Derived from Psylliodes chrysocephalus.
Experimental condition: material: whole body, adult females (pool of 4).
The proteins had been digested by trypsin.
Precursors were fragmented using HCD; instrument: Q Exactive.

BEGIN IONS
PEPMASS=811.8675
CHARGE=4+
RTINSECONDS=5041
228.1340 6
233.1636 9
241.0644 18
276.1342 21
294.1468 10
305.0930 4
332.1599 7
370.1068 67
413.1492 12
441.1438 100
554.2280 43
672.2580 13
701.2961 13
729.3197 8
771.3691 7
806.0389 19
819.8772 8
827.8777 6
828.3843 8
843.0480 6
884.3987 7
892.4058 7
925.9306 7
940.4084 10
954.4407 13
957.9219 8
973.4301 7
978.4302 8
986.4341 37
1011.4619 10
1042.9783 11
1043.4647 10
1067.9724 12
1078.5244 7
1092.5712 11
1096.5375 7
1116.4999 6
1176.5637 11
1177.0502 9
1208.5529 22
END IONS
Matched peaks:
* 441.1438 = b4
* 370.1068 = b3
* 554.2280 = b5
* 986.4341 = y17++
* 1208.5529 = y21++
* 276.1342 = int FQ
* 806.0389 = y21+++
* 241.0644 = b2
* 701.2961 = b6
* 954.4407 = y17-CH4SO++
* 413.1492 = a4
* 1042.9783 = y18++
* 294.1468 = y2
* 828.3843 = y14++ 13C
* 957.9219 = y16++
* 771.3691 = y6
* 332.1599 = int PSF
* 892.4058 = y15++
* 925.9306 = y16-CH4SO++
* 827.8777 = y14++
* 1116.4999 = y19++
* 305.0930 = int SC[+57.0215]G
Peptide matches:
1. C[+39.9949]PEALFQPSFLGMESC[+57.0215]GIHETVYNSIM[+15.9949]K (0.75)
Observed mass: 3243.441 Da